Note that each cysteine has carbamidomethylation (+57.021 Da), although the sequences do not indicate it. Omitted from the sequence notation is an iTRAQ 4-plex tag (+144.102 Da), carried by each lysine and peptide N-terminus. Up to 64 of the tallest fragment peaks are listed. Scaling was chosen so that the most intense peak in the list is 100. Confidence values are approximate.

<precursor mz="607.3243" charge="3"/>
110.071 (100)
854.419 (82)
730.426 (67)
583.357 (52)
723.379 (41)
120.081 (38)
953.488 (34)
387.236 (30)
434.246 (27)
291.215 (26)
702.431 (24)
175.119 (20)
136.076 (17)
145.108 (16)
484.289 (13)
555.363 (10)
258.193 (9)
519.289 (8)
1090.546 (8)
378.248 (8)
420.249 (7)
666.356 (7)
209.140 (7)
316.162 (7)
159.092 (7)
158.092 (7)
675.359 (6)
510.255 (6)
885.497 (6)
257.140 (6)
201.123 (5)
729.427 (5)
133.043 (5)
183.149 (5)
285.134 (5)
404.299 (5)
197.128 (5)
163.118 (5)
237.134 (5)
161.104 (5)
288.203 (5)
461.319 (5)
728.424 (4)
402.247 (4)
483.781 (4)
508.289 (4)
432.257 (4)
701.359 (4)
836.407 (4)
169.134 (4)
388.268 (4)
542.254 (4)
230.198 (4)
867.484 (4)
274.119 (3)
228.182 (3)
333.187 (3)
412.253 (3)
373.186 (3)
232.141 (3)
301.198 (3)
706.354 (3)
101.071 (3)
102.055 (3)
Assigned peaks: y1 +R = 175.119, y2 +G = 232.141, y3 +T = 333.187, y4 +V = 432.257, y5 +S = 519.289, y6 +F = 666.356, y7 +G = 723.379, y8 +M = 854.419, y9 +V = 953.488, y10 +H = 1090.546, b1 +I = 258.193, b2 +E = 387.236, b3 +P = 484.289, b4 +V = 583.357, b5 +F = 730.426, b6 +H = 867.484, b6²⁺ = 434.246, b7²⁺ +V = 483.781, y1-NH3 = 158.092, y3-NH3 = 316.162, y7-NH3 = 706.354, y8-H2O = 836.407, a1 = 230.198, a4 = 555.363, a5 = 702.431, int PV-CO = 169.134, int PV = 197.128, int VT = 201.123, int HV-CO = 209.140, int HV = 237.134, int FH-CO = 257.140, int FH = 285.134, imm(E) = 102.055, imm(H) = 110.071, imm(F) = 120.081, whole tag = 145.108
ID: IEPVFHVMGFSVTGR (confidence 0.99)
PTMs: only the fixed ones | Formula: C81[13C]3H130N21[15N]O21S | Monoisotopic mass: 1818.9573 Da | Precursor error: -3.4 ppm | Intensity explained: 80% | Cleavages seen: 14 of 14 | Protein's organism: Mus musculus | Observed mass: 1818.951 Da | Order not shown by the fragments: none

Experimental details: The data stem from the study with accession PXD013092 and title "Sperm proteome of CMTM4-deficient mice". The sample was obtained from Mus musculus. Conditions of this sample: material: sperm; itraq mix: Cmtm4 knockout and wild type. Proteins were digested with trypsin. Note that the instrument was Q Exactive.